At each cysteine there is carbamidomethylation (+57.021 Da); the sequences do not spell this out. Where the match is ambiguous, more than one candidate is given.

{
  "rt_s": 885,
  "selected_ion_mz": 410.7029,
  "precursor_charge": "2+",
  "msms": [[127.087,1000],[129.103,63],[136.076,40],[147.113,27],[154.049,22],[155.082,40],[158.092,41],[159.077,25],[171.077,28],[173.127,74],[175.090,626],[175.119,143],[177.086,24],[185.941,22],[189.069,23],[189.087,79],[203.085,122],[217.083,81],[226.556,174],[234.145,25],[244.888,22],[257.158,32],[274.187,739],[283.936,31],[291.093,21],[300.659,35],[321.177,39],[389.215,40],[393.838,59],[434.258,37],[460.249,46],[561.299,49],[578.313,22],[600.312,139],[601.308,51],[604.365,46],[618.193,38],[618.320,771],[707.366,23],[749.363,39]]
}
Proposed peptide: AMGTADVR - 99%
Modifications: none
Elemental formula: C32H57N11O12S
Monoisotopic mass: 819.3909 Da
Backbone bonds with an ion: 7 of 7
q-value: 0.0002
Measured neutral mass: 819.391 Da
Marked peaks:
618.320: y6
274.187: y2
175.090: a2
175.119: y1
600.312: y6-H2O
203.085: b2
561.299: y5
460.249: y4
158.092: y1-NH3
389.215: y3
749.363: y7
300.659: y6-H2O++
257.158: y2-NH3
159.077: internal GT
189.069: internal MG

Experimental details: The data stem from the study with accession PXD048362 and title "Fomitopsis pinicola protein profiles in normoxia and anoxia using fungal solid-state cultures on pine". The sample is from Fomitopsis pinicola. The digesting enzyme was trypsin. The mass spectrometer used for acquisition was Orbitrap Exploris 480.